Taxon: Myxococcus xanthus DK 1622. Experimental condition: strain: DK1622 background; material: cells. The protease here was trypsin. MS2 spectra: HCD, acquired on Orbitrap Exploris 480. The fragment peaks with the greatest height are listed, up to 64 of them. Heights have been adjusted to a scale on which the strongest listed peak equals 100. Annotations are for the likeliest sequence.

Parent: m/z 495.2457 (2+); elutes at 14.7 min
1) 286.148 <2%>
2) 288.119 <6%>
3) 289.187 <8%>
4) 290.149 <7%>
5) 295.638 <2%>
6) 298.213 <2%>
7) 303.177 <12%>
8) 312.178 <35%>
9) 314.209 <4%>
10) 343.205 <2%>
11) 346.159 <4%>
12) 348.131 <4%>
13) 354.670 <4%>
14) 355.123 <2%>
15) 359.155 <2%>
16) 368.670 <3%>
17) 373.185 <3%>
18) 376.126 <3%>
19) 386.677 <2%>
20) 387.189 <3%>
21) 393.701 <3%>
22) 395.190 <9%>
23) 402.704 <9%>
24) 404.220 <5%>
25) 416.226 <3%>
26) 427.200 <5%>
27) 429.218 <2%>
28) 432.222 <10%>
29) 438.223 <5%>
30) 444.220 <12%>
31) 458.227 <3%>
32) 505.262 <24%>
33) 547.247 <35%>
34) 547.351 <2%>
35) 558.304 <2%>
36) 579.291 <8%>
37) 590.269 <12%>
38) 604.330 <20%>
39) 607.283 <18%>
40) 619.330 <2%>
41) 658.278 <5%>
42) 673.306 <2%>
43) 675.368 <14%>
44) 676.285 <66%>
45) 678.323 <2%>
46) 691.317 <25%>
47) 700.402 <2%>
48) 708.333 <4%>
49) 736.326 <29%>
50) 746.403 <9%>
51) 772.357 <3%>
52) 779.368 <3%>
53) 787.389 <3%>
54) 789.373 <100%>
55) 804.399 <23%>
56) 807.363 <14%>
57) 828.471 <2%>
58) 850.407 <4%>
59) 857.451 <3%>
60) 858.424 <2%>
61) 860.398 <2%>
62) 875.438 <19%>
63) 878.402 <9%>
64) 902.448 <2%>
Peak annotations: y2 = 303.177 | y3 = 432.222 | y4 = 547.247 | y5 = 676.285 | y6 = 789.373 | y6²⁺ = 395.190 | y7 = 902.448 | b3 = 314.209 | y2-NH3 = 286.148 | y5-H2O = 658.278 | y6-NH3 = 772.357 | y6-NH3²⁺ = 386.677
Best match: SLLEDEQR (90%)
Modified residues: none; Chemical formula: C40H68N12O17; Monoisotopic mass: 988.4825 Da; Backbone bonds with an ion: 6 of 7; Residues whose order the peaks leave open: Q7-R8
Probably co-isolated: TRDAYEAAVTDAAK/3 at m/z 494.58, with y3 = 289.187 | b3 = 373.185 | b4 = 444.220 | y5 = 505.262 | y6 = 604.330 | b5 = 607.283 | y7 = 675.368 | b6 = 736.326 | y8 = 746.403 | b7 = 807.363 | b8 = 878.402